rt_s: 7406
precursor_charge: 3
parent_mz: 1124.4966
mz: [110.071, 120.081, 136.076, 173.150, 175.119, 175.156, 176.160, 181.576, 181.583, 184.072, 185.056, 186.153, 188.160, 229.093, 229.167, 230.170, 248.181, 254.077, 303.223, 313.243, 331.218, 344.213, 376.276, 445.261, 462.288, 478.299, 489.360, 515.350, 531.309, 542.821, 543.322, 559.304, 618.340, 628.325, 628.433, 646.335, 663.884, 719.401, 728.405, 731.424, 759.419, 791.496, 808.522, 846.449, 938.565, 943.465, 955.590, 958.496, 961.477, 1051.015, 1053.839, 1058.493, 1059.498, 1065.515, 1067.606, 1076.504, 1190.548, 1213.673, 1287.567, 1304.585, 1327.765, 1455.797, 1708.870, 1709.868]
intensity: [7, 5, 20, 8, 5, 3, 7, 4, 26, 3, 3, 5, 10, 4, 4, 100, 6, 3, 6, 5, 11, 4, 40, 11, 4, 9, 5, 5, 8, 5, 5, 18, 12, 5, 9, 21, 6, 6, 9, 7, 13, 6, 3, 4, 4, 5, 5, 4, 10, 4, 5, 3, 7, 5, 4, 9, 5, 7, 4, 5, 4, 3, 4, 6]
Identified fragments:
376.276  y1 +K(tmt)
808.522  y4 +YLR
955.590  y5 +F
478.299  y5(2+)
542.821  y6(2+) +E
1213.673  y7 +E
663.884  y8(2+) +L
1455.797  y9 +E
728.405  y9(2+)
331.218  b1 +(tmt)-T
445.261  b2 +N
559.304  b3 +N
646.335  b4 +S
759.419  b5 +L
846.449  b6 +S
961.477  b7 +D
1076.504  b8 +D
1190.548  b9 +N
1304.585  b10 +N
515.350  y2-17
628.433  y3-17
791.496  y4-17
938.565  y5-17
1067.606  y6-17
719.401  y9-18(2+)
628.325  b4-18
943.465  b7-18
1058.493  b8-18
1287.567  b10-17
303.223  a1
531.309  a3
618.340  a4
731.424  a5
229.093  NN internal
120.081  imm F
136.076  imm Y
230.170  tag ion
543.322  y6(2+)+i
What it could be:
1. (tmt)-TNNSLSDDNNYS(ph)S(ph)DELEEFYLRK(tmt) [50%]
2. (tmt)-TNNSLSDDNNY(ph)S(ph)SDELEEFYLRK(tmt) [30%]
3. (tmt)-TNNSLSDDNNY(ph)SS(ph)DELEEFYLRK(tmt) [15%]
The peaks do not settle the modification site.
Protein match: Putative E3 ubiquitin-protein ligase protein PFF1365c (PFF1365c, C6KTB7)
Protein positions: 1661-1683
Species: Plasmodium falciparum
Precursor neutral mass: 3370.468 Da

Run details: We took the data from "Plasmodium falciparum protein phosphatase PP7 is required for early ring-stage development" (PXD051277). Sample origin: Plasmodium falciparum 3D7. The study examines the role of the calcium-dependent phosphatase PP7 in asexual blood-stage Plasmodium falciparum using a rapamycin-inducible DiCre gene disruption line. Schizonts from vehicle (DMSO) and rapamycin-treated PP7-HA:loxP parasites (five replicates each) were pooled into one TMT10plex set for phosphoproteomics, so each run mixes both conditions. Sample conditions: strain: 3D7 DiCre PP7-HA:loxP; material: schizonts (saponin-lysed parasite pellet); medium: RPMI 1640 with Albumax II in human erythrocytes; extract: SMOAC phosphopeptide enrichment, basic reversed-phase fractionation; tmt channels: vehicle (DMSO) vs rapamycin-induced PP7 disruption, 5 each; fraction: fraction 4. Cleaved with trypsin. Peptides were fragmented with HCD and the spectra were recorded on Orbitrap Eclipse.